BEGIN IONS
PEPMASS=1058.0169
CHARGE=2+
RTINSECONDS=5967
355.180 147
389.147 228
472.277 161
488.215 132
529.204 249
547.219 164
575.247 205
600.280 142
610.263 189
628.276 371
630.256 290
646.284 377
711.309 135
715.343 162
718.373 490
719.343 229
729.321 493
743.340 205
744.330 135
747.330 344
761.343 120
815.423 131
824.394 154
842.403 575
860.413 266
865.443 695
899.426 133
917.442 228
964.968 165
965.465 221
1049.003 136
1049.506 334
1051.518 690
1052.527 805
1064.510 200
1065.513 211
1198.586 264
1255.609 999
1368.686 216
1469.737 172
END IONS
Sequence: VSWDSATLGFWFSDLLDR, probability 0.99
PTMs: none; Theoretical neutral mass: 2114.0109 Da; Error: +3.9 ppm; Backbone bonds with an ion: 10 of 17; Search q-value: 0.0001; Stretches of unproven order: V1-S2, W3-D4, S13-R18
Assigned peaks: y6 at 718.373, y7 at 865.443, y8 at 1051.518, y9 at 1198.586, y10 at 1255.609, y11 at 1368.686, y12 at 1469.737, y16++ at 964.968, b4 at 488.215, b5 at 575.247, b6 at 646.284, b7 at 747.330, b8 at 860.413, b9 at 917.442, b10 at 1064.510, b3-H2O at 355.180, b6-H2O at 628.276, b7-H2O at 729.321, b8-H2O at 842.403, b9-H2O at 899.426, prec-H2O++ at 1049.003, prec-NH3++ at 1049.506, int(SWD) at 389.147, y16++ 13C at 965.465, y8 13C at 1052.527, b10 13C at 1065.513

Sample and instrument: Sample species: Adineta vaga. Conditions of this sample: material: whole animal soluble protein extract. Proteins were subjected to digestion with trypsin. Spectra were acquired on timsTOF Pro.